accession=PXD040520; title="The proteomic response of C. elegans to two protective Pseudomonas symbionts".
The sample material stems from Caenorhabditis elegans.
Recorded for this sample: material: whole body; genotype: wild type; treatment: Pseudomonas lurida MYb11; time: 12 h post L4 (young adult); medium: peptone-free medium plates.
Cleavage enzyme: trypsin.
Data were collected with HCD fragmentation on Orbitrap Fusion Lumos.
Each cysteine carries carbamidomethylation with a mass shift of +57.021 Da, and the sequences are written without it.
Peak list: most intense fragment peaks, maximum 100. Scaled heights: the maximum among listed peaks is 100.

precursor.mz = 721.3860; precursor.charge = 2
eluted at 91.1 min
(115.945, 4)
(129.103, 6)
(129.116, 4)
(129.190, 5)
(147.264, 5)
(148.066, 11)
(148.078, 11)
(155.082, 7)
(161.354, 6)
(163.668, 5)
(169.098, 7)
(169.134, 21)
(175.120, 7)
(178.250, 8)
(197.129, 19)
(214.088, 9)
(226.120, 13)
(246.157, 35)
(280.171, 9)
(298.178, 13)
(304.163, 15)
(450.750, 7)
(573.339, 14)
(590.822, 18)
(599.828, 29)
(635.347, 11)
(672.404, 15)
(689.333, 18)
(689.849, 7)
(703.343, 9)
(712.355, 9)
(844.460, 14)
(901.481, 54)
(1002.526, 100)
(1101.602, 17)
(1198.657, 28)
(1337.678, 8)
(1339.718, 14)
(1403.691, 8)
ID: ATAPVTGGDVLVDAR 99%
Modified residues: none
Calculated monoisotopic mass: 1440.7573 Da
Error: +0.1 ppm
Source protein: Omega-3 fatty acid desaturase fat-1 (fat-1, Q9NEQ0)
Protein positions: 11-25
Organism: Caenorhabditis elegans
Observed mass: 1440.757 Da
Cleavage: one end was not made by the enzyme
Assigned peaks: 129.116 [R immonium] | 155.082 [b2-H2O] | 169.098 [int(AP)] | 169.134 [int(PV-CO)] | 175.120 [y1] | 197.129 [int(PV)] | 226.120 [b3-H2O] | 246.157 [y2] | 298.178 [int(PVT)] | 573.339 [y5] | 590.822 [y12-H2O^2] | 599.828 [y12^2] | 635.347 [y13^2] | 672.404 [y6] | 844.460 [y8] | 901.481 [y9] | 1002.526 [y10] | 1101.602 [y11] | 1198.657 [y12]